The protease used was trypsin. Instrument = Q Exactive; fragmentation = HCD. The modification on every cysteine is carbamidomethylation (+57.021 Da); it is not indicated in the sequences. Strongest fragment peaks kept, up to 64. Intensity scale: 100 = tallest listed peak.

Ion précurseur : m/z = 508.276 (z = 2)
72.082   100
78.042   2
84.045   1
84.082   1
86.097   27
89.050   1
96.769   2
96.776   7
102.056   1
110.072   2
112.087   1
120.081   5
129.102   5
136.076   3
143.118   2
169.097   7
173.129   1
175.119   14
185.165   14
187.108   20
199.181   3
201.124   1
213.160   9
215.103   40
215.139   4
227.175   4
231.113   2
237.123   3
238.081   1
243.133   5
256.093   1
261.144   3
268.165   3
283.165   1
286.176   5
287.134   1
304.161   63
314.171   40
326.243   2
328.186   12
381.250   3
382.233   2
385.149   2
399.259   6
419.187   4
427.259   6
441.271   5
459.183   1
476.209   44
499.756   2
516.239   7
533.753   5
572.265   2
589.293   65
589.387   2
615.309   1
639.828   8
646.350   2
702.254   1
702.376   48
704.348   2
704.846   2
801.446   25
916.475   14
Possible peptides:
* VDVLLGDER (confidence 99%)
PTMs: none | Formula: C43H74N12O16 | Backbone bonds with an ion: 8 of 8 | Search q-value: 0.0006 | Neutral mass: 1014.537 Da | Order not shown by the fragments: none
Annotation: 72.082: V immonium, 84.045: E-H2O immonium, 86.097: L/I immonium, 102.056: E immonium, 112.087: R-NH3 immonium, 175.119: y1, 185.165: int. VL-CO, 187.108: a2, 199.181: int. LL-CO, 213.160: int. VL, 215.103: b2, 227.175: int. LL, 286.176: a3, 287.134: y2-NH3, 304.161: y2, 314.171: b3, 326.243: int. VLL, 328.186: int. DVL, 399.259: a4, 419.187: y3, 427.259: b4, 441.271: int. DVLL, 459.183: y4-NH3, 476.209: y4, 499.756: prec-NH3++, 572.265: y5-NH3, 589.293: y5, 702.376: y6, 801.446: y7, 916.475: y8